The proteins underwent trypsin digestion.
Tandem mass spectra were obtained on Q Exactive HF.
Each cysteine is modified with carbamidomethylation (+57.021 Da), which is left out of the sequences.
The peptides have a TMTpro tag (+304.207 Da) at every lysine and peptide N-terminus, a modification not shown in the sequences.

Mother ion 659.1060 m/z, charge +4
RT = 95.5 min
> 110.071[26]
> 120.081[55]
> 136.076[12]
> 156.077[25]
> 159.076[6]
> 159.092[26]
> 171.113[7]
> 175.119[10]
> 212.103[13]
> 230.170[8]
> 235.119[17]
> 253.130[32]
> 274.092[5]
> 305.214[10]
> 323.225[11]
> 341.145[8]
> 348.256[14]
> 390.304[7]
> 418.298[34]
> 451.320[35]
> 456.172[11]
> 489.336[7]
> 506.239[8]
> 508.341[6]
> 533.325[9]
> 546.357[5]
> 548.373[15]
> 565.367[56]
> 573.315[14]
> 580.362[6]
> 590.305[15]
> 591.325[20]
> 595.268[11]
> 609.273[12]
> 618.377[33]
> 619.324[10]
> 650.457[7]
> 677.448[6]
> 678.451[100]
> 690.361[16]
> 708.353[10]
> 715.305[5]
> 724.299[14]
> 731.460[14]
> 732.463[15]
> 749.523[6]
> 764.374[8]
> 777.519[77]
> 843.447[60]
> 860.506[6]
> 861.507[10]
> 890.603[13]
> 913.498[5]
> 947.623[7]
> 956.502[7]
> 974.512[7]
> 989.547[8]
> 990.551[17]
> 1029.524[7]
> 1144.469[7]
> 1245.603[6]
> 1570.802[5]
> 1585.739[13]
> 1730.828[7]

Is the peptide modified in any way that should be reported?
None.

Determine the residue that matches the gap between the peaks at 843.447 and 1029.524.
The residue matching the gap of 186.077 is tryptophan (W), residue mass 186.079.

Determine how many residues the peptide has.
It contains 21 residues.

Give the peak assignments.
156.077 -> y1 +H, 253.130 -> y2 +P, 590.305 -> y5 +HSL, 843.447 -> y8 +PGV, 1029.524 -> y9 +W, 1245.603 -> y11 +DT, 1585.739 -> y14 +PNE, 418.298 -> b1 +I, 565.367 -> b2 +F, 678.451 -> b3 +L, 777.519 -> b4 +V, 890.603 -> b5 +L, 947.623 -> b6 +G, 235.119 -> y2-H2O, 390.304 -> a1, 650.457 -> a3, 749.523 -> a4, 159.076 -> int GT, 171.113 -> int LG, 212.103 -> int PN, 341.145 -> int PNE, 456.172 -> int PNED, 591.325 -> int PGVHSL, 110.071 -> imm(H), 120.081 -> imm(F), 159.092 -> imm(W), 305.214 -> tag ion

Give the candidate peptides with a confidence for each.
IFLVLGTPNEDTWPGVHSLPH, probability 0.99

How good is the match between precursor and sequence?
The calculated m/z equals 659.1066; accordingly, the error equals -1.0 ppm.

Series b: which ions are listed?
b1, b2, b3, b4, b5 and b6.